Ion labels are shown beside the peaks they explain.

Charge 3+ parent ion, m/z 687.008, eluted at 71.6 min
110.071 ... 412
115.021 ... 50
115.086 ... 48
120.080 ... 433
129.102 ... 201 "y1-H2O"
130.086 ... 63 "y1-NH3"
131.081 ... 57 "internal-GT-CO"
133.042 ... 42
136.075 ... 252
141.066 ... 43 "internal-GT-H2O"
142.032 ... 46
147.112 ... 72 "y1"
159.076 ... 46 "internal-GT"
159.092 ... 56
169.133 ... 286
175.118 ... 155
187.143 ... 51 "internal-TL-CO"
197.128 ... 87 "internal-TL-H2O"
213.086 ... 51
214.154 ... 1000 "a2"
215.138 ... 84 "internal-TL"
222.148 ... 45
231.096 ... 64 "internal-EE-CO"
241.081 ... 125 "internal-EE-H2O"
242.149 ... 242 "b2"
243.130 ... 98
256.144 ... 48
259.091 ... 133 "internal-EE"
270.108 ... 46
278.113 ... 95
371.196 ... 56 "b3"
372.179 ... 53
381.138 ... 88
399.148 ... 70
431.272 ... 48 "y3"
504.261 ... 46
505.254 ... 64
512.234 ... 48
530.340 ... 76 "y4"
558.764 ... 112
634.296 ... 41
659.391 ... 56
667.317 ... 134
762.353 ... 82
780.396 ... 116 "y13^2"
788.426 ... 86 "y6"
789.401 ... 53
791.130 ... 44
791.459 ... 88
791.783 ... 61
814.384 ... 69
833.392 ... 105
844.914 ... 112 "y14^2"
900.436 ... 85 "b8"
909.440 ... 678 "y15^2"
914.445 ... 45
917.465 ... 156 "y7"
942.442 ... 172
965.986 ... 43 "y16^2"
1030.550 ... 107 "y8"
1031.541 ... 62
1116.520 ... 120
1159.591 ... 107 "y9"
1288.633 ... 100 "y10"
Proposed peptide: [+57.0215]-AIEEGTLEEIEEEVRQK
Confidence: favoured
Close rivals: n/a
Observed mass: 2058.002 Da

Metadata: The sample was sourced from Homo sapiens. enzyme=trypsin. MS/MS on Q Exactive, fragmentation by HCD.